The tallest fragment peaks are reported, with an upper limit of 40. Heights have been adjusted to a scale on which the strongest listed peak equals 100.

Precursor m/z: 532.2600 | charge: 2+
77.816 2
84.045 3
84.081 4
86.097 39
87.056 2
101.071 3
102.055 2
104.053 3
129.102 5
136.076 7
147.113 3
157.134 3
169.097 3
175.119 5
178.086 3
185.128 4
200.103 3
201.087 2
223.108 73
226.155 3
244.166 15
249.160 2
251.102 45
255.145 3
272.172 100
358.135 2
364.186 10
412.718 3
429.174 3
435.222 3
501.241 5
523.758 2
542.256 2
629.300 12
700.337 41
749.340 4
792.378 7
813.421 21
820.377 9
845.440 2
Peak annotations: {"y2": 272.172, "a2": 223.108, "b2": 251.102, "y6": 700.337, "Imm-L/I": 86.097, "y7": 813.421, "y5": 629.300, "b3": 364.186, "Imm-Y": 136.076, "y1": 175.119, "y4": 501.241, "int. IA": 185.128, "int. AQND": 429.174, "Imm-Q-NH3": 84.045, "int. IA-CO": 157.134, "y2-NH3": 255.145, "int. AQ": 200.103, "b4": 435.222, "Imm-Q": 101.071, "int. QND": 358.135, "Imm-N": 87.056}
Possible identities:
#1 SYIAQNDPR [99%]
Chemical formula: C45H70N14O16
Monoisotopic mass: 1062.5094 Da
Mass error: -3.7 ppm
Cleavages seen: 6 of 8
Source protein: HemY domain protein (Pden_1995, A1B3J3)
Protein's organism: Paracoccus denitrificans

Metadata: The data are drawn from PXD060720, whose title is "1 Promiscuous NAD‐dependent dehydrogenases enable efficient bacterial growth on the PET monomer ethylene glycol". The analysed material came from Paracoccus denitrificans SD1. Sample conditions: material: cells. Digestion: trypsin. Precursors were fragmented using HCD; instrument: Orbitrap Exploris 480.